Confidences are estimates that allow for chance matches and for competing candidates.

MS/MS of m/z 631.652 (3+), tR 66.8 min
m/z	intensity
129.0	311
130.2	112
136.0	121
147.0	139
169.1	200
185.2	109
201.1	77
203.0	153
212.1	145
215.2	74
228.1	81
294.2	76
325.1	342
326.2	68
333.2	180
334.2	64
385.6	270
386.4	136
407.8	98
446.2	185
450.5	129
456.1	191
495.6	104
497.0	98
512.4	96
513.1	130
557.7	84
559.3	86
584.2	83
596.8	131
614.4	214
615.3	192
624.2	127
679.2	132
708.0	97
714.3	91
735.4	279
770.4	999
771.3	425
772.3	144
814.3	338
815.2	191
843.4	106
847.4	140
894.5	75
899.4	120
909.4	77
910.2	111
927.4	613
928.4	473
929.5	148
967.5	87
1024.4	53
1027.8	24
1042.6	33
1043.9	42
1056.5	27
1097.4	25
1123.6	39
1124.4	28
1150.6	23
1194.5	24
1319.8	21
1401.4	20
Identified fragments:
y1 +K	147.0
y3 +GE	333.2
y4 +I	446.2
y5 +L	559.3
y7 +PN	770.4
y11	1194.5
b7	814.3
b7++	407.8
b8 +L	927.4
b9 +P	1024.4
b9++	513.1
b10 +V	1123.6
y1-H2O	129.0
b8-H2O	909.4
a2	203.0
y7 isotope	771.3
b7 isotope	815.2
b10 isotope	1124.4
Ranking:
1. TEAEHMDLPVPNLIGEK (99%)
PTMs: none
Monoisotopic mass: 1891.9350 Da
Bond coverage: 9 of 16
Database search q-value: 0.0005
Source protein: Starch-binding domain-containing protein 1 (XELAEV_18005855mg, A0A974E027)
Residues: 250-266
Species: Xenopus laevis
Residues the ladder does not order: T1-M6, P11-N12, G15-E16

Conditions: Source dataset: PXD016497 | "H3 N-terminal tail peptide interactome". Derived from Xenopus laevis. The sample: material: egg extract; extract: biotinylated H3.3 N-terminal tail peptide pull-down, streptavidin beads. Digestion was done with trypsin. How were the spectra acquired? On Orbitrap Fusion, using HCD. Fragment masses are of low resolution, good to about 0.5 m/z.